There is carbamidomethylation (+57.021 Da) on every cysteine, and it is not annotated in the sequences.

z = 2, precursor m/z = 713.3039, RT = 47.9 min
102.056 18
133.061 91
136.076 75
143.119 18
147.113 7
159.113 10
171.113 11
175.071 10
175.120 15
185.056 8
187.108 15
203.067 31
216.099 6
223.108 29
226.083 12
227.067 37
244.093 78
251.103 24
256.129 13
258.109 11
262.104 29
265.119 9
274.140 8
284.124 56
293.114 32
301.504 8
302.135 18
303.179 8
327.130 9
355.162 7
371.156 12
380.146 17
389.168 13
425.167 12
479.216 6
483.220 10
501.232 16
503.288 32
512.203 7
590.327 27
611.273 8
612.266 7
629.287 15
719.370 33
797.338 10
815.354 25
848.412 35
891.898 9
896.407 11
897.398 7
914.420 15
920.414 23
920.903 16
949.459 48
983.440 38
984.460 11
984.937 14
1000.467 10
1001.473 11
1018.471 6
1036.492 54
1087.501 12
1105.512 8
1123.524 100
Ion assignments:
| m/z | ion |
|---|---|
| 133.061 | y1 +N |
| 262.104 | y2 +E |
| 425.167 | y3 +Y |
| 512.203 | y4 +S |
| 611.273 | y5 +V |
| 797.338 | y7 +GE |
| 501.232 | b5 |
| 629.287 | b6 +Q |
| 815.354 | b8 +GE |
| 914.420 | b9 +V |
| 1001.473 | b10 +S |
| 244.093 | y2-H2O |
| 355.162 | b4-NH3 |
| 483.220 | b5-H2O |
| 612.266 | b6-NH3 |
| 896.407 | b9-H2O |
| 897.398 | b9-NH3 |
| 983.440 | b10-H2O |
| 380.146 | int. SYE |
| 479.216 | int. EVSY |
| 102.056 | immonium E |
| 136.076 | immonium Y |
Best match: VGSQEQGEVSYEN (prob. 90%)
Calculated mass: 1424.6056 Da | Error: -8.6 ppm | Backbone bonds with an ion: 7 of 12 | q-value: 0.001 | Organism: Gallus gallus | Peptide ends: one end was not made by the enzyme

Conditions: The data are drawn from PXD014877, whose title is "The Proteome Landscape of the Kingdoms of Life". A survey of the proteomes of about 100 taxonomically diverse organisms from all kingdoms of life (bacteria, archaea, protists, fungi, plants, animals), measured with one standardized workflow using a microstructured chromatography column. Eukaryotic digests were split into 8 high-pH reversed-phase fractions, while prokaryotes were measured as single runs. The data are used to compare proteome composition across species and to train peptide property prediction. Conditions of this sample: organism: Gallus gallus; fraction: high-pH fraction 7. Protease for the digest: trypsin. Measured on Q Exactive (HCD).